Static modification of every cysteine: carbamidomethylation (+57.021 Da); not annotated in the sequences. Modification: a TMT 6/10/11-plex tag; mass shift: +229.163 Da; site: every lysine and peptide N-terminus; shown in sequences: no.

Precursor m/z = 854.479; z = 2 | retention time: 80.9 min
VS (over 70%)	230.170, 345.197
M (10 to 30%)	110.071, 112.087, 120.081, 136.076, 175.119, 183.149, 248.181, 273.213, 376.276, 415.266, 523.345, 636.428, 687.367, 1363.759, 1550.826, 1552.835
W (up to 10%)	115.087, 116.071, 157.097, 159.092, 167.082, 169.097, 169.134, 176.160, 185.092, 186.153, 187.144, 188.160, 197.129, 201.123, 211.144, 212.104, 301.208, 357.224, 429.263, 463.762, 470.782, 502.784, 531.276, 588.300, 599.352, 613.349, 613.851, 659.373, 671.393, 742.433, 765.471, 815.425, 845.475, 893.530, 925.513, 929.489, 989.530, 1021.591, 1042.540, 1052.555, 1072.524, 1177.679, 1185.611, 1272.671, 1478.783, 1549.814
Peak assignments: b1 (345.197), intact tag (230.170), F immonium (120.081), y9 (1363.759), y1 (376.276), y2 (523.345), y3 (636.428), b4 (687.367), b2 (531.276), b3 (588.300), y4 (765.471), y6 (1021.591), b8 (1185.611), W immonium (159.092), b5 (815.425), b7 (1072.524), y5 (893.530), y8 (1177.679), internal-GV (157.097), a4 (659.373), parent-H2O++ (845.475), y6-NH3++ (502.784)
ID: N(+0.98)WGVQQELFK
Reliability: 0.99
Formula: C74[13C]8H124N16[15N]2O21 | Monoisotopic mass: 1706.9398 Da | Matched intensity: 53% | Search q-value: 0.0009 | Source protein: Phycobiliprotein ApcE (apcE, P28035) | Protein positions: 416-425 | Taxon: Synechococcus sp. | Precursor neutral mass: 1706.943 Da

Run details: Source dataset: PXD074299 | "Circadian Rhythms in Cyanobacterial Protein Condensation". The biological material was derived from Synechococcus elongatus PCC 7942 = FACHB-805. Peptides were generated by digestion with trypsin. MS instrument: Orbitrap Fusion Lumos | fragmentation: HCD.